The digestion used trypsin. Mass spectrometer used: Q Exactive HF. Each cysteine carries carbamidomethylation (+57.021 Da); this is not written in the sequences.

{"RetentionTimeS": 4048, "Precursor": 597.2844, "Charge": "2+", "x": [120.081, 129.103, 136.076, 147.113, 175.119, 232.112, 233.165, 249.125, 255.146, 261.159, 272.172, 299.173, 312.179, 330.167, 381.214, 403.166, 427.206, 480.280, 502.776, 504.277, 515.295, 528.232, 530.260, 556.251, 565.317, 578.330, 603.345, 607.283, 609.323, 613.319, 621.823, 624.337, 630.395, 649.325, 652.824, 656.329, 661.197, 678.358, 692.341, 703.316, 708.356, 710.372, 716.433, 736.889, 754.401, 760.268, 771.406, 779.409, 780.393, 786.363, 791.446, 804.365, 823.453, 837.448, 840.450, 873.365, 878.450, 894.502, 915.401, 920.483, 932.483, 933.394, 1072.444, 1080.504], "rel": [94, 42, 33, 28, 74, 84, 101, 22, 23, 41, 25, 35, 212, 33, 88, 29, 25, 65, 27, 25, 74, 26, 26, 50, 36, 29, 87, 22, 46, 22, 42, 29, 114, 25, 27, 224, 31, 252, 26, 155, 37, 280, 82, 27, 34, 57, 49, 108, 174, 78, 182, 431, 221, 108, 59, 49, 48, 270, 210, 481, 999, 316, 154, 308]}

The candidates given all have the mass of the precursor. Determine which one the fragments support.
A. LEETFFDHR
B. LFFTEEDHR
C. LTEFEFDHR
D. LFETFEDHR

The answer is D, LFETFEDHR. Matched fragment ions of the b and y series: 3 for A, 6 for B, 4 for C and 8 for D.

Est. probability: 99%
Labelled peaks: 175.119 y1, 312.179 y2, 427.206 y3, 556.251 y4, 703.316 y5, 804.365 y6, 933.394 y7, 261.159 b2, 786.363 y6-H2O, 915.401 y7-H2O, 233.165 a2, 120.081 imm F
Likely interfering peptide: LGQALTEVYAK, charge 2, m/z 596.83; its peaks: 147.113 y1, 299.173 b3, 381.214 y3, 480.280 y4, 609.323 y5, 710.372 y6, 823.453 y7